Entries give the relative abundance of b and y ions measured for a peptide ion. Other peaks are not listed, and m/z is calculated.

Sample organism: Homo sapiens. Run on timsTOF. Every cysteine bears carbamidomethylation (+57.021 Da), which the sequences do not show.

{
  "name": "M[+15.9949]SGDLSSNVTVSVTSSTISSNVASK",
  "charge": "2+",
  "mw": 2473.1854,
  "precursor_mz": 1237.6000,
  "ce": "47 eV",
  "moz": [1107.499,1080.553,907.383,692.357,607.239,605.325],
  "height": [57,46,34,100,39,63],
  "label": ["b11","y11","b9","y7","b6","y6"]
}

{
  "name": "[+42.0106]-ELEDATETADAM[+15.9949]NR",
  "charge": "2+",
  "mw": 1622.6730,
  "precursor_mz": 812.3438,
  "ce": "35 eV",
  "moz": [1339.543,1210.500,1117.453,1095.474,1024.436,931.389,923.389,830.341,794.346,701.299,693.298,622.261,600.251,529.214,507.234,436.197,414.187,289.162,285.145],
  "height": [43,31,43,31,38,38,60,41,38,97,35,23,100,95,49,73,58,87,41],
  "label": ["y12","y11","b10","y10","y9","b8","y8","b7","y7","b6","y6","y5","b5","b4","y4","y3","b3","y2","b2"]
}

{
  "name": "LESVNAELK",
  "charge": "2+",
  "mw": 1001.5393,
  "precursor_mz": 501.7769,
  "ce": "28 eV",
  "moz": [889.463,760.420,673.388,614.314,574.320,543.277,460.277,330.166,260.197],
  "height": [62,100,25,25,40,12,24,19,17],
  "label": ["y8","y7","y6","b6","y5","b5","y4","b3","y2"]
}

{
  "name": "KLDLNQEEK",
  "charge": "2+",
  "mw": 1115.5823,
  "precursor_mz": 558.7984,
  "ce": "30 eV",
  "moz": [988.495,970.484,875.411,760.384,647.299,533.257,405.198],
  "height": [36,58,52,100,59,38,56],
  "label": ["y8","b8","y7","y6","y5","y4","y3"]
}

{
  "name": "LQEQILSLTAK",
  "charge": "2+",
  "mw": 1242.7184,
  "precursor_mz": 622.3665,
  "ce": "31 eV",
  "moz": [1097.620,1002.583,873.540,812.451,745.482,725.419,632.398,612.335,519.314,499.251,371.193,242.150],
  "height": [22,50,50,59,48,50,50,100,40,79,64,86],
  "label": ["b10","y9","y8","b7","y7","b6","y6","b5","y5","b4","b3","b2"]
}

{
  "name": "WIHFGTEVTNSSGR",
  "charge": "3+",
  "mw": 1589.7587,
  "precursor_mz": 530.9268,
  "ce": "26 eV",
  "moz": [970.478,871.410,849.406,742.367,720.363,646.305,636.804,621.295,584.298,520.247,504.241,437.230,406.204,319.172],
  "height": [49,52,35,47,78,51,50,100,14,59,37,52,80,45],
  "label": ["b8","b7","y8","b6","y7","y12++","b11++","y6","b4","y5","y10++","b3","y4","y3"]
}

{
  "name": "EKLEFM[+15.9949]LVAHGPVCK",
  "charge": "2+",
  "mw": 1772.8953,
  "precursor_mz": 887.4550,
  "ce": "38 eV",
  "moz": [1403.681,1274.638,1077.565,1006.528,980.535,907.459,867.451,794.375,768.382,697.345,647.340,560.286,503.265,371.229],
  "height": [40,65,47,27,10,100,21,59,94,44,24,75,65,61],
  "label": ["y12","y11","b9","b8","y9","b7","y8","b6","y7","y6","b5","y5","y4","b3"]
}

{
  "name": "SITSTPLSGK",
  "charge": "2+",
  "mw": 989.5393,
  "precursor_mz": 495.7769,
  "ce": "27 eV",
  "moz": [790.430,689.383,602.351,501.303,302.171,291.166],
  "height": [100,29,21,18,12,16],
  "label": ["y8","y7","y6","y5","b3","y3"]
}

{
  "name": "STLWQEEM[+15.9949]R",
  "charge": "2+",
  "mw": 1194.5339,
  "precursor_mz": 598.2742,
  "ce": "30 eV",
  "moz": [1007.461,894.377,708.298,580.240,451.197],
  "height": [100,89,92,95,43],
  "label": ["y7","y6","y5","y4","y3"]
}

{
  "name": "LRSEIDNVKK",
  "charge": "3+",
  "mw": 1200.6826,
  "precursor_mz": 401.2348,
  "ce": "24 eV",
  "moz": [932.505,927.489,828.421,716.430,714.378,603.346,599.351,544.807,528.296,488.319,486.267,374.276,358.719,357.224,302.177,275.208,270.192,244.663],
  "height": [3,6,12,2,27,40,18,7,2,26,100,6,2,9,8,6,5,12],
  "label": ["y8","b8","b7","y6","b6","y5","b5","y9++","b9++","y4","b4","y3","y6++","b3","y5++","y2","b2","y4++"]
}

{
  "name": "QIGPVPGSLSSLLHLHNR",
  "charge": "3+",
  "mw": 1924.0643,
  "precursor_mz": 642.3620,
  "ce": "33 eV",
  "moz": [1430.786,1333.734,1189.680,1076.596,842.468,765.431,715.897,676.364,638.860,595.344,539.305,426.221,338.686],
  "height": [14,33,24,37,51,74,100,57,57,94,34,49,58],
  "label": ["y13","y12","y10","y9","y16++","y14++","y13++","y5","y11++","y10++","y4","y3","y5++"]
}

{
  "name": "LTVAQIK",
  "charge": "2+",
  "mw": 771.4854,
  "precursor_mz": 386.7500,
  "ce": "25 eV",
  "moz": [659.409,558.361,513.303,459.293,388.255,260.197],
  "height": [100,91,23,78,39,53],
  "label": ["y6","y5","b5","y4","y3","y2"]
}